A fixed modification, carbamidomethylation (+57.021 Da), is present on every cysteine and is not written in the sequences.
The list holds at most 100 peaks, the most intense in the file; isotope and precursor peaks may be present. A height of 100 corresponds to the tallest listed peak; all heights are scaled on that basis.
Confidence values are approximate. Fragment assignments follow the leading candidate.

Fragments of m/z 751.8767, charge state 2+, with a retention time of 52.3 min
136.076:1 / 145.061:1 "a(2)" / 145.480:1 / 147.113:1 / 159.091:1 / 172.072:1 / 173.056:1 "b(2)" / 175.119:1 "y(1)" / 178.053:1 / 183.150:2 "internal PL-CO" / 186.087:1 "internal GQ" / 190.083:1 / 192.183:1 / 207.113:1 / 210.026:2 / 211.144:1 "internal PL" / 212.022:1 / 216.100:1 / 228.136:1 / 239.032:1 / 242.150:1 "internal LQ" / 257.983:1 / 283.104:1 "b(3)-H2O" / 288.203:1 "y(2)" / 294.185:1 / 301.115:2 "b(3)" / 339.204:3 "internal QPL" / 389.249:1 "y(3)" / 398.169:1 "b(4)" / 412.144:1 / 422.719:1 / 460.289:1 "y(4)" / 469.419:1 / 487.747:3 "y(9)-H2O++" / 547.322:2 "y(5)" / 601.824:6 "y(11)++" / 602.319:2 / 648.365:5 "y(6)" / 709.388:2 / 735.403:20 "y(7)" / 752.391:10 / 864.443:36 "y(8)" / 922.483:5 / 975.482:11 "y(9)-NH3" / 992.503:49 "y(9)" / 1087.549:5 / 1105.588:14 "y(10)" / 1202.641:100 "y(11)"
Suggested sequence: DGQPLQESTSATLR
Probability correct: 0.99
Theoretical neutral mass: 1501.7372 Da; Precursor error: +1.1 ppm; Share of listed intensity explained: 89%; Organism: Homo sapiens; Precursor neutral mass: 1501.739 Da

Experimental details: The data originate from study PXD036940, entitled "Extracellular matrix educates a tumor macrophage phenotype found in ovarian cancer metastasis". Sample species: Homo sapiens. Sample conditions: clinical group: ovarian cancer metastasis; extract: ECM enrichment, urea solubilization, trypsin digest. Proteolytic enzyme: trypsin. The measurements were made on Q Exactive.